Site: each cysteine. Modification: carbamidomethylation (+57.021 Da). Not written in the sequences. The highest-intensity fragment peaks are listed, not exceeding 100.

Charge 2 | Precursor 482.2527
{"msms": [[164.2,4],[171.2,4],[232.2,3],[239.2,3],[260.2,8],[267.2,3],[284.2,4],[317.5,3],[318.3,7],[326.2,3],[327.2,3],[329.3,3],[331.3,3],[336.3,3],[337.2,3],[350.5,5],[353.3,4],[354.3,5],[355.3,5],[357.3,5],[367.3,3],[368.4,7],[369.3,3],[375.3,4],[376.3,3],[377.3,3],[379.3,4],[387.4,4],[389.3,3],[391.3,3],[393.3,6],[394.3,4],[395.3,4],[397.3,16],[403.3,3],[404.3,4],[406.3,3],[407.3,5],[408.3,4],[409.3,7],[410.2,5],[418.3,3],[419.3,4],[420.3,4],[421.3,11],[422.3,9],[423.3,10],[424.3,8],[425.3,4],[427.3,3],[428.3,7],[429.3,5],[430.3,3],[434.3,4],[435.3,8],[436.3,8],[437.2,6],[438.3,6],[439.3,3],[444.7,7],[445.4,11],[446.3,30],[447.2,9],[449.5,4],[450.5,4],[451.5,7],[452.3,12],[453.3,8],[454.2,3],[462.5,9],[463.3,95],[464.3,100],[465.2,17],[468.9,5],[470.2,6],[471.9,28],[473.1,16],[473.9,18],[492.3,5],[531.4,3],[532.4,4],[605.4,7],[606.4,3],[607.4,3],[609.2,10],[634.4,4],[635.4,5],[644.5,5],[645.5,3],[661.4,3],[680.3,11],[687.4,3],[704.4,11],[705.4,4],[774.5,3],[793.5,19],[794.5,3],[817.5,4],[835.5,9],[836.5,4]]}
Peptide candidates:
  AVIAWM[+15.9949]EK [0.95]
PTMs: oxidation on M6 | Cleavages seen: 5 of 7 | Protein: Inactive carboxypeptidase-like protein X2 (CPXM2, Q8N436) | Location: 500-507 | Protein's organism: Homo sapiens | Order taken from the database: A1-V2, M6-E7
What each peak is: 793.5 y6; 397.3 y6++; 680.3 y5; 423.3 y3; 609.2 y4; 355.3 b4; 817.5 b7; 284.2 b3; 171.2 b2; 794.5 y6 iso1

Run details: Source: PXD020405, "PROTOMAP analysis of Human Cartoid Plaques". Organism: Homo sapiens. Sample conditions: material: carotid atherosclerotic plaque tissue; clinical group: carotid atherosclerosis; method: SDS-PAGE in-gel tryptic digest, label-free LC-MS/MS; fraction: gel band 5. Cleaved with trypsin. Acquired with CID fragmentation. Fragment m/z values are accurate only to about 0.5.